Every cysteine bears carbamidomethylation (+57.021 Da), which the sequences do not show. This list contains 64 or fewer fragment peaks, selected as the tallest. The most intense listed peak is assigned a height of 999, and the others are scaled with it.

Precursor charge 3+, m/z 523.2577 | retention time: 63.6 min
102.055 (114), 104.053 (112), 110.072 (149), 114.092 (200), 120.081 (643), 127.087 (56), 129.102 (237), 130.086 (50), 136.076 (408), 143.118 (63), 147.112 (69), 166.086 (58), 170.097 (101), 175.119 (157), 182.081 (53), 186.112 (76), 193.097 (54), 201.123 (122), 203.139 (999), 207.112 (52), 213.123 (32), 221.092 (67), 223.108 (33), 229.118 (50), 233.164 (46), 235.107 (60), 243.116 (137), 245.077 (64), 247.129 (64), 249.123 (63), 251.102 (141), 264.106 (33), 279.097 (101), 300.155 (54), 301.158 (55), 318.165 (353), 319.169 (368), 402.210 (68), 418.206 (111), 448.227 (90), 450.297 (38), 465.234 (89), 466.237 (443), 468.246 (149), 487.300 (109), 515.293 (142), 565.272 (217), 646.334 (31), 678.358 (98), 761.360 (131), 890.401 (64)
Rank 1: RASSIMDELFQDR - high
Elemental formula: C65H106N20O23S | Calculated mass: 1566.7460 Da | Explained intensity: 28% | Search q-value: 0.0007 | From protein: Clusterin (CLU, Q29482) | Cleavage: one end was not made by the enzyme
Ion assignments:
102.055 114 Imm-E
104.053 112 Imm-M
110.072 149 unassigned
114.092 200 unassigned
120.081 643 Imm-F
127.087 56 unassigned
129.102 237 unassigned
130.086 50 unassigned
136.076 408 unassigned
143.118 63 unassigned
147.112 69 unassigned
166.086 58 unassigned
170.097 101 unassigned
175.119 157 y1+
182.081 53 unassigned
186.112 76 unassigned
193.097 54 b4-NH3++
201.123 122 unassigned
203.139 999 unassigned
207.112 52 unassigned
213.123 32 unassigned
221.092 67 unassigned
223.108 33 unassigned
229.118 50 unassigned
233.164 46 unassigned
235.107 60 unassigned
243.116 137 unassigned
245.077 64 unassigned
247.129 64 unassigned
249.123 63 unassigned
251.102 141 unassigned
264.106 33 unassigned
279.097 101 unassigned
300.155 54 unassigned
301.158 55 unassigned
318.165 353 unassigned
319.169 368 unassigned
402.210 68 b4+
418.206 111 y3+
448.227 90 unassigned
450.297 38 unassigned
465.234 89 unassigned
466.237 443 unassigned
468.246 149 unassigned
487.300 109 a5+
515.293 142 b5+
565.272 217 y4+
646.334 31 b6+
678.358 98 y5+
761.360 131 b7+
890.401 64 b8+

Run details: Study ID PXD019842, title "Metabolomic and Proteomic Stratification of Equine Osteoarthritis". The analysed material came from Equus caballus. Experimental condition: material: synovial fluid; extract: ProteoMiner depleted. Proteolysis was carried out with trypsin. What were the spectra measured on? Q Exactive.